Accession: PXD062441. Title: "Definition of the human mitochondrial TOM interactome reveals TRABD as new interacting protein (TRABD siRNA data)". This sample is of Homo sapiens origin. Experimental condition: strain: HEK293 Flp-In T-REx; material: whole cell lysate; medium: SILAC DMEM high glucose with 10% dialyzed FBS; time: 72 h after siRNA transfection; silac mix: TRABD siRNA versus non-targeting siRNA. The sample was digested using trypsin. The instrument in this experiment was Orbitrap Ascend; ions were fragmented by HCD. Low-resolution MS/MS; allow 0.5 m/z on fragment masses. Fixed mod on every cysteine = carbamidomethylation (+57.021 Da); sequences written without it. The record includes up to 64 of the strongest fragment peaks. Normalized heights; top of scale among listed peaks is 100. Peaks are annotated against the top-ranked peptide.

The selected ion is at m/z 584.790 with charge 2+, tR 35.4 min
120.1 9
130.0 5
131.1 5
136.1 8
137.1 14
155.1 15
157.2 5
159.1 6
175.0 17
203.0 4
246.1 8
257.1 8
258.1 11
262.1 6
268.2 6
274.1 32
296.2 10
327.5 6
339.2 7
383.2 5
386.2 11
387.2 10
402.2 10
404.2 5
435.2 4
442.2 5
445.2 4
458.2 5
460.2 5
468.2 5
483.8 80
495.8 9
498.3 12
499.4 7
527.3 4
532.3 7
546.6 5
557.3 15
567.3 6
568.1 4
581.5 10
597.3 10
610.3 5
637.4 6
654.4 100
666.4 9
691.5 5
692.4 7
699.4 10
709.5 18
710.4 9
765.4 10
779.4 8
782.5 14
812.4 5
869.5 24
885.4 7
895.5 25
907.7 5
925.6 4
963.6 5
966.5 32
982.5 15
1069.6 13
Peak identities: 155.1 = y(1); 268.2 = y(2); 339.2 = y(3); 468.2 = y(4); 581.5 = y(5); 709.5 = y(6); 869.5 = y(7); 435.2 = y(7)++; 966.5 = y(8); 483.8 = y(8)++; 527.3 = y(9)++; 203.0 = b(2); 460.2 = b(4); 137.1 = y(1)-H2O; 691.5 = y(6)-H2O; 692.4 = y(6)-NH3; 442.2 = b(4)-H2O; 812.4 = b(7)-H2O; 175.0 = a(2); 710.4 = y(6) isotope
Ranked matches:
- DSPCQLEALK[+8.0142] (0.99)
Mods: a heavy SILAC label on K10 | Chemical formula: C42[13C]6H81N11[15N]2O18S | Calculated mass: 1167.5685 Da | Matched intensity: 37% | Cleavages seen: 9 of 9 | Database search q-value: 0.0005 | Source protein: Ribonuclease inhibitor (RNH1, P13489) | Position in protein: 196-205 | Measured neutral mass: 1167.565 Da | Stretches of unproven order: none